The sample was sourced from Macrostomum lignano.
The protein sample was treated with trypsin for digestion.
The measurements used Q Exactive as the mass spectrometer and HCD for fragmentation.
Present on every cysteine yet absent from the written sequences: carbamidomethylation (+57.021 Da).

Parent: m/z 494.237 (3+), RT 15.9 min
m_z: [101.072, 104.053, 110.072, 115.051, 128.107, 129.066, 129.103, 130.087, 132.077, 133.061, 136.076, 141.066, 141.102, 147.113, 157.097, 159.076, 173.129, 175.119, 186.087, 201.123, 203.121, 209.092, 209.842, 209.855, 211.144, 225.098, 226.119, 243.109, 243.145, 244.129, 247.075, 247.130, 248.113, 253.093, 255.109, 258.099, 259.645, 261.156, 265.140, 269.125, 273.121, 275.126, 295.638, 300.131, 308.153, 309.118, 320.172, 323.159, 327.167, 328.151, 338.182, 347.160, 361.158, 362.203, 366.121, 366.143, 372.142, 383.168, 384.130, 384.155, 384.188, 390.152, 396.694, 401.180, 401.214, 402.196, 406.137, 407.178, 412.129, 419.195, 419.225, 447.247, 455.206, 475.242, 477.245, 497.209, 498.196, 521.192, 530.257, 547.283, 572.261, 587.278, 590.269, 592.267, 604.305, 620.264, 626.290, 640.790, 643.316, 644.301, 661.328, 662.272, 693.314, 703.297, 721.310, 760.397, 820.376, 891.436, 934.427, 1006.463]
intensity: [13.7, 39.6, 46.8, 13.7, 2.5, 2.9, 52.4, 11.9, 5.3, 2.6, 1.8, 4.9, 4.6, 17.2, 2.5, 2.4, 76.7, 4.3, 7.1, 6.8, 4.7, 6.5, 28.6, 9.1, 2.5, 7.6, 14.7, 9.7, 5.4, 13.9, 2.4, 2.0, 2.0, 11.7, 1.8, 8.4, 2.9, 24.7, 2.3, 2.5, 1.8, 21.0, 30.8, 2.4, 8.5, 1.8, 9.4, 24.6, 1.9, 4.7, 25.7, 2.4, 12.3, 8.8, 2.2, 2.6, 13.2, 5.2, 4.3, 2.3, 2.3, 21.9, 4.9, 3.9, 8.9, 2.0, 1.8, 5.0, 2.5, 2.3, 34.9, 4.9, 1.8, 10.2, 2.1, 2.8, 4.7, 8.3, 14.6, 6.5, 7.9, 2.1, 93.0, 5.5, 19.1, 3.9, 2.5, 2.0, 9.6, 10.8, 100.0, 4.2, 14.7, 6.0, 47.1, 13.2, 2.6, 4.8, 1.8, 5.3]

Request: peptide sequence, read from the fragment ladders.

The precursor, m/z 494.237 with charge state 3+, has neutral mass 1479.689 Da.

The y series goes from the C-terminus, and its starting value is water plus a proton (19.018):
y1 147.113: +128.095 = K
y2 261.156: +114.043 = N
y3 362.203: +101.047 = T
y4 419.225: +57.022 = G
y5 547.283: +128.058 = Q
y6 604.305: +57.022 = G
y7 661.328: +57.023 = G
y8 760.397: +99.069 = V
y9 891.436: +131.039 = M
y10 1006.463: +115.027 = D
Subtract the last y ion from the whole peptide (MH+): 474.23 = an unresolved gap

Reading from the N-terminal end, the b series starts at a proton (1.007):
b2 201.123: +200.116 = possibly L/I + S, or T + V (order not shown)
b3 338.182: +137.059 = H
b4 475.242: +137.060 = H
b5 590.269: +115.027 = D
b6 721.310: +131.041 = M
b7 820.376: +99.066 = V
b? 934.427: +114.051 = maybe N, or G + G

What the steps support is <200.116>HHDMVGGQGTNK; they leave the rest open.

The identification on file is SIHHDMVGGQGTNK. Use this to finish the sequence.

SI accounts for the 200.116 gap (calc. 200.116).
The peptide's calculated mass is 1479.689 Da.

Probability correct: 99%
Peak labels: 101.072 is Q immonium, 104.053 is M immonium, 110.072 is H immonium, 115.051 is internal GG, 129.103 is y1-H2O, 130.087 is y1-NH3, 141.066 is internal GT-H2O, 147.113 is y1, 157.097 is internal VG, 159.076 is internal GT, 173.129 is a2, 186.087 is internal GQ, 201.123 is b2, 225.098 is internal HD-CO, 243.109 is internal GGQ, 243.145 is y2-H2O, 244.129 is y2-NH3, 247.075 is internal DM, 247.130 is internal HH-CO, 253.093 is internal HD, 255.109 is internal GTN-H2O, 261.156 is y2, 265.140 is y5-H2O²⁺, 273.121 is internal GTN, 275.126 is internal HH, 295.638 is b5²⁺, 300.131 is internal GGQG, 320.172 is b3-H2O, 338.182 is b3, 361.158 is b6²⁺, 362.203 is y3, 390.152 is internal HHD, 401.180 is internal QGTN, 401.214 is y4-H2O, 402.196 is y4-NH3, 419.225 is y4, 447.247 is a4, 475.242 is b4, 521.192 is internal HHDM, 530.257 is y5-NH3, 547.283 is y5, 572.261 is y11²⁺, 587.278 is y6-NH3, 590.269 is b5, 604.305 is y6, 640.790 is y12²⁺, 643.316 is y7-H2O, 644.301 is y7-NH3, 661.328 is y7, 693.314 is a6, 703.297 is b6-H2O, 721.310 is b6, 760.397 is y8, 820.376 is b7, 891.436 is y9, 934.427 is b9, 1006.463 is y10